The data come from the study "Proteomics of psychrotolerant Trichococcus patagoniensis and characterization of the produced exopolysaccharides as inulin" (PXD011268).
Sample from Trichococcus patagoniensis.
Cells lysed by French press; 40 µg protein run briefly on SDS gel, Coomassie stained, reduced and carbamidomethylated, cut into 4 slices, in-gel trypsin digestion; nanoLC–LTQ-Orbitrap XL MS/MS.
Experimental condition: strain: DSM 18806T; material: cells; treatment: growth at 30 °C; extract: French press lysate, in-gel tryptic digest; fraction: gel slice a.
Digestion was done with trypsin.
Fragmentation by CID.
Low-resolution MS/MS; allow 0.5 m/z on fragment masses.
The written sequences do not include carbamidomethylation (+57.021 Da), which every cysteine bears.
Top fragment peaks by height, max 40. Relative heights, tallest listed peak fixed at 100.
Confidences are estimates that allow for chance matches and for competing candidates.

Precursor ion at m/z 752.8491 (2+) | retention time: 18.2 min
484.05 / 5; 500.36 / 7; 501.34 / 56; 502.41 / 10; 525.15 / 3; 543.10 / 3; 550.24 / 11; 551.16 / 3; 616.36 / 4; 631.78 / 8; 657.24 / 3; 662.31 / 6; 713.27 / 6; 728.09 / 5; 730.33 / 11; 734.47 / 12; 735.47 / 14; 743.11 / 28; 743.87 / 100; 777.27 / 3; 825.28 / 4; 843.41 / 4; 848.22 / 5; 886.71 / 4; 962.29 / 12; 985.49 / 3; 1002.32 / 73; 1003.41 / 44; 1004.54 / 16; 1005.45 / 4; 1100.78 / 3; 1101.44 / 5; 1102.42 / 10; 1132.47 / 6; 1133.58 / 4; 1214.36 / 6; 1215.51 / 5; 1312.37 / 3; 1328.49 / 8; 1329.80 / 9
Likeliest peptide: ELYHNADMVQER
Conf.: confident, 99%
Chemical formula: C63H97N19O22S
Theoretical neutral mass: 1503.6776 Da
Precursor mass error: +4.0 ppm
Share of listed intensity explained: 33%
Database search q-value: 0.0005
Protein match: CTP synthase (pyrG, A0A2T5IF39)
Species: Trichococcus patagoniensis
Observed mass: 1503.684 Da
Order not fixed by the main ion series: E1-L2, M8-R12
Fragment annotation:
ion	m/z
y5	662.31
y6	777.27
y7	848.22
y8	962.29
y9 2+	550.24
y10 2+	631.78
b4	543.10
b5	657.24
b6	728.09
b7	843.41
b4-H2O	525.15
b7-H2O	825.28
b11-H2O	1312.37
p-H2O 2+	743.87